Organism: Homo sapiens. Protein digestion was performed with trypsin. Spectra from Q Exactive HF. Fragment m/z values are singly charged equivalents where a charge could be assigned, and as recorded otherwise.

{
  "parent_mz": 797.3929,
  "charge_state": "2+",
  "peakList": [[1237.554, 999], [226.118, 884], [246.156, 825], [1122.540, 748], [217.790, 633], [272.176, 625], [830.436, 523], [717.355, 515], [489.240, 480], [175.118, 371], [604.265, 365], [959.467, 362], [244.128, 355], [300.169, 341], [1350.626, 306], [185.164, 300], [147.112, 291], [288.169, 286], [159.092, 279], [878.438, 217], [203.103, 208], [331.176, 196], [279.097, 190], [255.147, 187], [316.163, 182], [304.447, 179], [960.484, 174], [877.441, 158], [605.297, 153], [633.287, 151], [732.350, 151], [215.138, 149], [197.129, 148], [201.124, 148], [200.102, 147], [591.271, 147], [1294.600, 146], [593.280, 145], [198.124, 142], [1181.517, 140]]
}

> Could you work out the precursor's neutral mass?
By the relation M = (m/z − 1.00728) × 2, M is 1592.771 Da.

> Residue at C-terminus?
R, arginine.

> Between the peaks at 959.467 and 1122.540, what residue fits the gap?
The peaks are 163.073 apart, matching tyrosine (Y) with residue mass 163.063.

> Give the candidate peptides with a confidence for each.
GSVIDYELIDQDAR [very high]

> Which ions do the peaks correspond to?
1237.554 y10
226.118 b3-H2O
246.156 y2
1122.540 y9
830.436 y7
717.355 y6
489.240 y4
175.118 y1
604.265 y5
959.467 y8
244.128 b3
279.097 internal-DY

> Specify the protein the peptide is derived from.
Annexin A2 (ANXA2, P07355), residues 183 to 196.

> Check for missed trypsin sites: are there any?
Zero missed sites.

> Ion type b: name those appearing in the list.
b3.